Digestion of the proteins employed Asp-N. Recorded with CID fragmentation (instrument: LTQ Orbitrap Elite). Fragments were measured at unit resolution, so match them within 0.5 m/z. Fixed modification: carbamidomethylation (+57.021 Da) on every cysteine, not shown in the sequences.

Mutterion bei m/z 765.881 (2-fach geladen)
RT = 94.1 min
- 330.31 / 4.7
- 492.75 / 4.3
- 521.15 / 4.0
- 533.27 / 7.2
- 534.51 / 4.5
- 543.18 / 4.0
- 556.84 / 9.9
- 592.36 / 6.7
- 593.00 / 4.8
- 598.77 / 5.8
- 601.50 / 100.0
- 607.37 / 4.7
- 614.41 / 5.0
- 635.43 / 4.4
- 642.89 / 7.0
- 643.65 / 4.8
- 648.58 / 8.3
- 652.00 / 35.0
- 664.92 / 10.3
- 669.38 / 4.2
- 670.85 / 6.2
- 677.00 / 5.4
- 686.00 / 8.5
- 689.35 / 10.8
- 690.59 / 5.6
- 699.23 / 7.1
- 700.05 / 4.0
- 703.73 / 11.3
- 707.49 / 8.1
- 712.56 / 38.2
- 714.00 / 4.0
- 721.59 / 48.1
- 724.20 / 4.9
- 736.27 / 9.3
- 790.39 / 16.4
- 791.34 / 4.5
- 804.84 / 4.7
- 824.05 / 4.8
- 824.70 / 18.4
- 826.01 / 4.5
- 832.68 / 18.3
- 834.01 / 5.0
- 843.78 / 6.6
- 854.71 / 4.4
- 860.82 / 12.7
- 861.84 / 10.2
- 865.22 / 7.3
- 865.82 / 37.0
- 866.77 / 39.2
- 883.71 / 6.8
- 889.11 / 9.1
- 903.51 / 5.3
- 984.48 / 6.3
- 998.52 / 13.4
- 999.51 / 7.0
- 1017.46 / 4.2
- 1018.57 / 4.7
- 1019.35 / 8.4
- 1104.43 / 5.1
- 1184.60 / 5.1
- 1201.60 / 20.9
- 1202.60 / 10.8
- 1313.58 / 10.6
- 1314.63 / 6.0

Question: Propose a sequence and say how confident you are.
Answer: DLTPSNLTRWEGAA
Reliability: 0.99
Lower-ranked matches: none

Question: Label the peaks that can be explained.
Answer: {"601.50": "y(11) 2+", "721.59": "b(13) 2+", "712.56": "b(13)-H2O 2+", "652.00": "y(12) 2+", "1201.60": "y(11)", "790.39": "y(7)", "998.52": "b(9)", "689.35": "y(6)", "1202.60": "y(11) iso1", "1313.58": "b(11)", "686.00": "b(12) 2+", "533.27": "y(5)", "1314.63": "b(11) iso1", "903.51": "y(8)", "330.31": "b(3)", "791.34": "y(7) iso1", "1017.46": "y(9)"}

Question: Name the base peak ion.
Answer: m/z 601.50 corresponds to y(11) 2+, i.e. the last 11 residues (PSNLTRWEGAA), charge 2+.

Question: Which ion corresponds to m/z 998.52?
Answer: The signal at m/z 998.52 corresponds to b(9), namely the first 9 residues (DLTPSNLTR), charge 1+.